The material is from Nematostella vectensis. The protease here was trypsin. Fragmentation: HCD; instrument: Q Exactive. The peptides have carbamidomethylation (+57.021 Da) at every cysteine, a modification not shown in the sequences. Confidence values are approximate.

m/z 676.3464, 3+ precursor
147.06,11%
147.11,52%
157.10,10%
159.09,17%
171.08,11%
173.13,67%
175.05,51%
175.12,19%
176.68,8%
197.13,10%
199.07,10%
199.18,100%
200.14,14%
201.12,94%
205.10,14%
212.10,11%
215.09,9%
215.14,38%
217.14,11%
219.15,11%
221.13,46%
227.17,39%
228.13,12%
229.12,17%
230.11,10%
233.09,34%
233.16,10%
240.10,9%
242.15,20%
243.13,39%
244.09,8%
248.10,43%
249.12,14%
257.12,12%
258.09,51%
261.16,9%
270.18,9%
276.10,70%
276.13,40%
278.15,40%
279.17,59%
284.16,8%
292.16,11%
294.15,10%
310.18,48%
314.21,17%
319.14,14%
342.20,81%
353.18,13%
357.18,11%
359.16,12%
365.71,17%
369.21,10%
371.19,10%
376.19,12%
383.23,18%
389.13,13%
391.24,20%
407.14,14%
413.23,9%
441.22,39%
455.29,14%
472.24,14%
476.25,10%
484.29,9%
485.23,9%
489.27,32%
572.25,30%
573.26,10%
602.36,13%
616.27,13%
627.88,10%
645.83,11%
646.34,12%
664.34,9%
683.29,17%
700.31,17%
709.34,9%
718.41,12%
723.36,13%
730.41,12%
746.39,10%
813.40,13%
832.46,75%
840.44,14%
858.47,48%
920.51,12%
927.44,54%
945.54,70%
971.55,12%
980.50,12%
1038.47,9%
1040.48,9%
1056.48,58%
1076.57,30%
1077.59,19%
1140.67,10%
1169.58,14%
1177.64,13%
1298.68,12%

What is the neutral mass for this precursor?
First m/z − 1.00728, then × 3: 2026.017 Da.

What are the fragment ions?
147.11 is y(1) +K; 310.18 is y(2) +Y; 441.22 is y(3) +M; 572.25 is y(4) +M; 700.31 is y(5) +Q; 813.40 is y(6) +L; 927.44 is y(7) +N; 1056.48 is y(8) +E; 1169.58 is y(9) +I; 227.17 is b(2) +IL; 342.20 is b(3) +D; 455.29 is b(4) +L; 602.36 is b(5) +F; 730.41 is b(6) +Q; 858.47 is b(7) +Q; 971.55 is b(8) +I; 292.16 is y(2)-H2O; 683.29 is y(5)-NH3; 1038.47 is y(8)-H2O; 199.18 is a(2); 314.21 is a(3); 353.18 is int QIE-H2O; 357.18 is int IEN; 371.19 is int QIE; 376.19 is int DLF

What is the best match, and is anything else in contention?
ILDLFQQIENLQMMYK - 0.90

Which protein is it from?
Gamma-soluble NSF attachment protein (NEMVEDRAFT_v1g245363, A7SHU4), residues 183 to 198.

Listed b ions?
b2, b3, b4, b5, b6, b7 and b8.

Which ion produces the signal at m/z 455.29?
The m/z 455.29 peak is b(4), meaning the first 4 residues (ILDL), charge 1+.

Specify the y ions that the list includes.
y1, y2, y3, y4, y5, y6, y7, y8 and y9.